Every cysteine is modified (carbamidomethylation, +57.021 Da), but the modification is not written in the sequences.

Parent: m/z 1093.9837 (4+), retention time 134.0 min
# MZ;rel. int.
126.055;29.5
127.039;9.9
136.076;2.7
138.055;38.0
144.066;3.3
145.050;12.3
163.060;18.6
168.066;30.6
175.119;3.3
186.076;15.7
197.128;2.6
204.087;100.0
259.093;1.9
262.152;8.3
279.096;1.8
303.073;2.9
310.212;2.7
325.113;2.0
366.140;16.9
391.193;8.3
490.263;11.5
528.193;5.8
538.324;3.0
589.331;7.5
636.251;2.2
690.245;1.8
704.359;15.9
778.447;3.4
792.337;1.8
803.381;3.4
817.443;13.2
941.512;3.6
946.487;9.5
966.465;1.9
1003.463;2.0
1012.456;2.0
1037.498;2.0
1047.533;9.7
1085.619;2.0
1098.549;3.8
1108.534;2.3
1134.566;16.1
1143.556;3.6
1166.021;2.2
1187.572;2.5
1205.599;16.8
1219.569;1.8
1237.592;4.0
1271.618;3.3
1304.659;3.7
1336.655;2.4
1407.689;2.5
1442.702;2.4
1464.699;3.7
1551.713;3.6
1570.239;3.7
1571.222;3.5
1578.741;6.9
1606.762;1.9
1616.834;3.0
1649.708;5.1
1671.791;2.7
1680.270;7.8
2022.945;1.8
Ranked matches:
* LVIHSLDYSDQGN(+1216.42)YSCVASTELDVVESR (90%)
Chemical formula: C180H286N38O85S; Error: +2.5 ppm; Share of listed intensity explained: 71%; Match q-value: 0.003; Protein's organism: Homo sapiens
Labelled peaks: y1 = 175.119; y2 = 262.152; y3 = 391.193; y4 = 490.263; y5 = 589.331; y6 = 704.359; y7 = 817.443; y8 = 946.487; y9 = 1047.533; y10 = 1134.566; y11 = 1205.599; y12 = 1304.659; y13 = 1464.699; b7 = 778.447; b8 = 941.512; b11 = 1271.618; b13 = 1442.702; b14++ = 803.381; b18-NH3++ = 1003.463; HexNAc fragment oxonium = 138.055; HexNAc fragment oxonium = 144.066; HexNAc-2H2O oxonium = 168.066; HexNAc-H2O oxonium = 186.076; HexNAc oxonium = 204.087; HexHexNAc oxonium = 366.140; Hex2HexNAc oxonium = 528.193; Y0++ = 1578.741; Y1++ = 1680.270; internal-DY = 279.096; Y immonium = 136.076

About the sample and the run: Sampled organism(s): Homo sapiens. Sample details: material: brain tissue; clinical group: idiopathic Parkinson's disease. Proteolysis: trypsin. MS2 spectra: HCD, acquired on Q Exactive HF.